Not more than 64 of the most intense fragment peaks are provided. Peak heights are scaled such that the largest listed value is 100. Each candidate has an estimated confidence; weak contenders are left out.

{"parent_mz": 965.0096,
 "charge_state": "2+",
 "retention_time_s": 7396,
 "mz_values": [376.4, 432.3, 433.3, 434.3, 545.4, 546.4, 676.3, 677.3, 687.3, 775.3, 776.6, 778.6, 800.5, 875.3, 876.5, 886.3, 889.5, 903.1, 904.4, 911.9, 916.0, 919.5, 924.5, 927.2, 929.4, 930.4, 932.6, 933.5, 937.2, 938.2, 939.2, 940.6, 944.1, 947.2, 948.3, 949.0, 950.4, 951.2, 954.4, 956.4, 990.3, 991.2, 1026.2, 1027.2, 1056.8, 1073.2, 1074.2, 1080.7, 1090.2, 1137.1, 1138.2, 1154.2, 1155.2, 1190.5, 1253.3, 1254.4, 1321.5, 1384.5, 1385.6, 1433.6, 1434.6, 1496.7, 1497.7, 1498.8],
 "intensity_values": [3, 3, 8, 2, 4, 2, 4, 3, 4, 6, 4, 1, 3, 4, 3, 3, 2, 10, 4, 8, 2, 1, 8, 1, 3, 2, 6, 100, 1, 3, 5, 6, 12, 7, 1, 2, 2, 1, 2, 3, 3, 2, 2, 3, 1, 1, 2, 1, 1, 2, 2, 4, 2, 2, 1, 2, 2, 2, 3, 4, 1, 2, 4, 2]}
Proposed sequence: [+229.1629]-MAIMVQSPM[+15.9949]FDGK[+229.1629] (99%)
Modified residues: a TMT 6/10/11-plex tag on the N-terminus, oxidation on M9 and a TMT 6/10/11-plex tag on K13
Calculated monoisotopic mass: 1927.9975 Da
Precursor error: +3.7 ppm
Bond coverage: 8 of 12
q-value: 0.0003
Taxon: Homo sapiens
Precursor neutral mass: 1928.005 Da
Order not fixed by the main ion series: M1-A2, P8-D11
Fragment ions: 376.4 y1 +K[+229.1629], 433.3 y2 +G, 1497.7 y11, 432.3 b2 +[+229.1629]-MA, 545.4 b3 +I, 676.3 b4 +M, 775.3 b5 +V, 903.1 b6 +Q, 990.3 b7 +S, 886.3 b6-NH3, 875.3 a6, 434.3 y2+i, 991.2 b7+i, 1498.8 y11+i

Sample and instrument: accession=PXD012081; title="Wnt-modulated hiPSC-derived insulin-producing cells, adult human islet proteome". The sample was taken from Homo sapiens. Conditions of this sample: run type: fraction series; material: hiPSC-derived pancreatic endocrine cells and adult pancreatic islets (mixed in TMT pool); extract: basic pH reversed-phase peptide fraction. The digesting enzyme was trypsin. Spectra were recorded on Orbitrap Fusion using CID fragmentation. Fragments were measured at unit resolution, so match them within 0.5 m/z.